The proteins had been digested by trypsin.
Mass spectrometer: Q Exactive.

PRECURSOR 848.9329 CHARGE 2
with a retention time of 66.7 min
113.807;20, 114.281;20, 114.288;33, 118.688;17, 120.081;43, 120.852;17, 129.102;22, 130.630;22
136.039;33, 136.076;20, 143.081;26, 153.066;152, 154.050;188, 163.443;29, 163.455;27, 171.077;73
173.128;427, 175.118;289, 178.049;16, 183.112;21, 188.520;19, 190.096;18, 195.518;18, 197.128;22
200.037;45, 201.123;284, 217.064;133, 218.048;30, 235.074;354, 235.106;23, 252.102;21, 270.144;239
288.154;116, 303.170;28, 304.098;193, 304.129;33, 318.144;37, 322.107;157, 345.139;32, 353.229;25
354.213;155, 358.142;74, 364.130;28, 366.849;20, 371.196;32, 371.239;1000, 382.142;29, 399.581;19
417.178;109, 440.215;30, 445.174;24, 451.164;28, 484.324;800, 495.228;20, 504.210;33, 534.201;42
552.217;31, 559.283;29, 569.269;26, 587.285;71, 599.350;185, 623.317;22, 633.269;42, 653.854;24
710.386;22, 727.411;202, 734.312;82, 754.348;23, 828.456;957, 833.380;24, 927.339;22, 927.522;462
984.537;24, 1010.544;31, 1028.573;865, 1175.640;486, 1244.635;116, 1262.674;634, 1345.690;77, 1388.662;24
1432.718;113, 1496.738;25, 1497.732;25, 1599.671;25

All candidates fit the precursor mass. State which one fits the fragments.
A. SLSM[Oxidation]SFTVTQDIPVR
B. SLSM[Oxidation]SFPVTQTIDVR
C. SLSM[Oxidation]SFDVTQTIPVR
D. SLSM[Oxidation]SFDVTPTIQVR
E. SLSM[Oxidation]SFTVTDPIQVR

Candidate A: SLSM[Oxidation]SFTVTQDIPVR. Matching b and y ions: 13 for A, 7 for B, 9 for C, 7 for D and 10 for E.

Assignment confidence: 99%
Explained peaks:
120.081 imm F
173.128 a2
175.118 y1
183.112 b2-18
197.128 internal PV
201.123 b2
217.064 internal SM[Oxidation]-18
235.074 internal SM[Oxidation]
235.106 internal SF
270.144 b3-18
288.154 b3
304.098 internal SM[Oxidation]S-18
322.107 internal SM[Oxidation]S
345.139 internal TQD
353.229 y3-18
354.213 y3-17
364.130 internal M[Oxidation]SF-18
371.239 y3
382.142 internal M[Oxidation]SF
417.178 b4-18
484.324 y4
504.210 b5-18
599.350 y5
710.386 y6-17
727.411 y6
828.456 y7
927.522 y8
1028.573 y9
1175.640 y10
1262.674 y11
1496.738 y13
1497.732 y13 isotope